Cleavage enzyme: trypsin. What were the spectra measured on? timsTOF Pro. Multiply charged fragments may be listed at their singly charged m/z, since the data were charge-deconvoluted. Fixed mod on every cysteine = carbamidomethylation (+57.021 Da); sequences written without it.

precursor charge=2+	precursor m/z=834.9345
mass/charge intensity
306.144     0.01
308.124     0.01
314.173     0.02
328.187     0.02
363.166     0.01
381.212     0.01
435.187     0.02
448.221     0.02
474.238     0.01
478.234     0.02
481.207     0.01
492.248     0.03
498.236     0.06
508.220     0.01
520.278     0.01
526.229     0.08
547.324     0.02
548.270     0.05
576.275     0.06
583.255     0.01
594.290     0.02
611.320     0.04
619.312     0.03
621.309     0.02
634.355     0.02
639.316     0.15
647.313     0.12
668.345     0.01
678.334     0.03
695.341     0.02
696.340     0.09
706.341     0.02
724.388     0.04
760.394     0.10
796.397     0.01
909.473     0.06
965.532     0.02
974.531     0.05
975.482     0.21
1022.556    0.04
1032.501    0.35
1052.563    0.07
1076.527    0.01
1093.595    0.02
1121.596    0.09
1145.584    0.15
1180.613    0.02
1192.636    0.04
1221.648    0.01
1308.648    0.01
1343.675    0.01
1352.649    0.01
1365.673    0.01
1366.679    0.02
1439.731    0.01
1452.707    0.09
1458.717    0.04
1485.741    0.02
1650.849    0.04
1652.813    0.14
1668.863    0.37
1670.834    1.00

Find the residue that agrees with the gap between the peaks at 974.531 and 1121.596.
The observed gap, 147.065, agrees with the residue mass of phenylalanine (F), 147.068.

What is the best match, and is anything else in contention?
IAEYAFK[+86.0368]LAQESGR
Confidence: good

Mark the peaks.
{"b3": 314.173, "y4": 448.221, "a5": 520.278, "b5": 548.270, "y5": 576.275, "y6": 647.313, "b6": 695.341, "y7": 760.394, "b7": 909.473, "y8": 974.531, "b8": 1022.556, "b9": 1093.595, "y9": 1121.596, "y10": 1192.636, "b10": 1221.648, "prec": 1668.863}

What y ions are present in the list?
y4, y5, y6, y7, y8, y9 and y10.